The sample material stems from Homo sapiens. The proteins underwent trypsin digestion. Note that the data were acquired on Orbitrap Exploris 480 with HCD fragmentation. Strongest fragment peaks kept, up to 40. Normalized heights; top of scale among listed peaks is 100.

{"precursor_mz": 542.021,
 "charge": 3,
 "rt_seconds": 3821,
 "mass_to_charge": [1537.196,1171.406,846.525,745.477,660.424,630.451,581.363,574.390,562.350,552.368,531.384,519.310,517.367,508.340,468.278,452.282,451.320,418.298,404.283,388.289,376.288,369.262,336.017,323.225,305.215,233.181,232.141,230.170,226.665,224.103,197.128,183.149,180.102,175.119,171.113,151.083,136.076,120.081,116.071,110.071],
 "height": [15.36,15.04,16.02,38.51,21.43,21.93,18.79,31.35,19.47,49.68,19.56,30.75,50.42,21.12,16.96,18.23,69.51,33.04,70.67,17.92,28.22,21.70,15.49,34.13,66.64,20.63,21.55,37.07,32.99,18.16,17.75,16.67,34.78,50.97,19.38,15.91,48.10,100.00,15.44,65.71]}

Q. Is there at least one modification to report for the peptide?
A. Yes, the peptide carries a TMTpro tag on the N-terminus and a TMTpro tag on K9.

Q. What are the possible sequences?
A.
* (tmtpro)-VIIDTLITK(tmtpro) - very strong, 99%

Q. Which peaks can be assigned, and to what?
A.
cleaved tag: 305.215
a1+: 376.288
b1+: 404.283
y1+: 451.320
b2+: 517.367
y2+: 552.368
b3+: 630.451
b4+: 745.477
b5+: 846.525

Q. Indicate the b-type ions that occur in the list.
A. b1, b2, b3, b4 and b5.